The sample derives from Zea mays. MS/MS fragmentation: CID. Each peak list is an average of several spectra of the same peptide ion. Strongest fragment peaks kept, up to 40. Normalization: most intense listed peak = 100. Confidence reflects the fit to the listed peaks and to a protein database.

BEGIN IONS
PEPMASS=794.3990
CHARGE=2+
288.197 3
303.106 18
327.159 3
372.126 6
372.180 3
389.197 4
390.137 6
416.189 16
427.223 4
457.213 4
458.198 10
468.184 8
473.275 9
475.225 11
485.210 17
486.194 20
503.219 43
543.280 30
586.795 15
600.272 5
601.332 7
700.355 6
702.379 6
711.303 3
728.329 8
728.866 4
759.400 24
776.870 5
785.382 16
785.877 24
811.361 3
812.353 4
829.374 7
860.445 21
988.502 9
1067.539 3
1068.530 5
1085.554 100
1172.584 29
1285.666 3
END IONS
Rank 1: MGNLSPQTGTQGQIR
Confidence: almost certain, 99%
Other candidates: none in contention
PTMs: none
Molecular formula: C64H110N22O23S
Theoretical neutral mass: 1586.7835 Da
Explained intensity: 92%
Protein match: Peroxidase 66 (PER66, A5H454)
Species: Zea mays
Peak assignments:
- 288.20: y2
- 303.11: b3
- 327.16: internal-PQT
- 372.18: internal-GNLS
- 416.19: b4
- 427.22: internal-QGQI
- 473.28: y4
- 475.23: a5
- 485.21: b5-H2O
- 486.19: b5-NH3
- 503.22: b5
- 543.28: y10++
- 586.80: y11++
- 600.27: b6
- 601.33: y5
- 700.36: y13++
- 702.38: y6
- 711.30: b7-NH3
- 728.33: b7
- 728.87: y14++
- 759.40: y7
- 785.38: parent-H2O++
- 785.88: parent-NH3++
- 811.36: b8-H2O
- 812.35: b8-NH3
- 829.37: b8
- 860.45: y8
- 988.50: y9
- 1067.54: y10-H2O
- 1068.53: y10-NH3
- 1085.55: y10
- 1172.58: y11
- 1285.67: y12